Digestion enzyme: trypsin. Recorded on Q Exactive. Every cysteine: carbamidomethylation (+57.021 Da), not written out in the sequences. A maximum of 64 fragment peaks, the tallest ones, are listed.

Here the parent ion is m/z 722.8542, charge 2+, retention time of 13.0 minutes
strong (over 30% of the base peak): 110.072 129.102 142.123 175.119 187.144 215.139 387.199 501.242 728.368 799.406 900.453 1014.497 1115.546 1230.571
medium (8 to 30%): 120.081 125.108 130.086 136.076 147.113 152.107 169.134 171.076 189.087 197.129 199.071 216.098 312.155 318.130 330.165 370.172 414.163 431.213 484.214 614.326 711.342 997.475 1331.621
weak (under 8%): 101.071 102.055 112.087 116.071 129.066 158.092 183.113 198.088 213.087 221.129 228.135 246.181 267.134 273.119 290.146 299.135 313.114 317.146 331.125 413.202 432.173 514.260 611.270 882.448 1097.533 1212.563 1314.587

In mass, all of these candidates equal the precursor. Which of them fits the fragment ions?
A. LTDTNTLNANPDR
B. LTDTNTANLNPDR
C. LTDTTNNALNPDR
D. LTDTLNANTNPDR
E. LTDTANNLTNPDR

B = LTDTNTANLNPDR.

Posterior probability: 99%
Fragment annotation:
387.199,y3
175.119,y1
799.406,y7
728.368,y6
900.453,y8
187.144,a2
501.242,y4
1230.571,y11
1014.497,y9
215.139,b2
1115.546,y10
614.326,y5
312.155,b3-18
216.098,internal TN
197.129,b2-18
370.172,y3-17
484.214,y4-17
997.475,y9-17
318.130,internal TDT
431.213,b4
330.165,b3
1331.621,y12
711.342,y6-17
432.173,internal TDTN
1212.563,y11-18
413.202,b4-18
198.088,internal TN-18
313.114,internal DTN-18
299.135,internal TNT-18
331.125,internal DTN
882.448,y8-18
317.146,internal TNT
1097.533,y10-18
273.119,y2-17
158.092,y1-17
228.135,internal NL
290.146,y2
1314.587,y12-17
213.087,internal PD
112.087,imm. R-17